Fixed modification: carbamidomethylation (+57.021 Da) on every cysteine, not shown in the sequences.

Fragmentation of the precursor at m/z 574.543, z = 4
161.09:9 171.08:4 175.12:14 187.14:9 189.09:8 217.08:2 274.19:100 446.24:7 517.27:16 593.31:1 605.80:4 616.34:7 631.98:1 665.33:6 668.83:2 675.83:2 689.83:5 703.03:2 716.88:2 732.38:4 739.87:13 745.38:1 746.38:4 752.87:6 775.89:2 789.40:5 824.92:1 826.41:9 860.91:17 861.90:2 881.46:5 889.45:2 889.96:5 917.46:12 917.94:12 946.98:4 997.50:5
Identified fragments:
175.12	y1
274.19	y2
446.24	y4
517.27	y5
616.34	y6
668.83	y13++
739.87	y15++
789.40	y16++
889.45	y18++
946.98	y19++
997.50	y20++
189.09	b2
171.08	b2-H2O
161.09	a2
217.08	int TD
Hits:
1) STLTDSLVAAAGIIAQEVAGDVR with a calcium ion in place of two protons (+37.947 Da) (unlocalised) [fairly confident, 90%]
Protein match: Elongation factor 2 (LOS1, Q9ASR1)
Protein positions: 33-55
Species: Arabidopsis thaliana

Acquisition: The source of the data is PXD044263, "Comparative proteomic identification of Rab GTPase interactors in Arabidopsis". The sample was sourced from Arabidopsis thaliana. Conditions of this sample: strain: Col-0; material: roots; treatment: naphthyl acetic acid; dose: 5 µM; time: 3 days after treatment (17 days growth); medium: 0.3x Murashige and Skoog, 1% sucrose, liquid; extract: anti-GFP co-immunoprecipitation of crosslinked microsomes. Proteolysis was carried out with trypsin. The spectra were recorded on Q Exactive.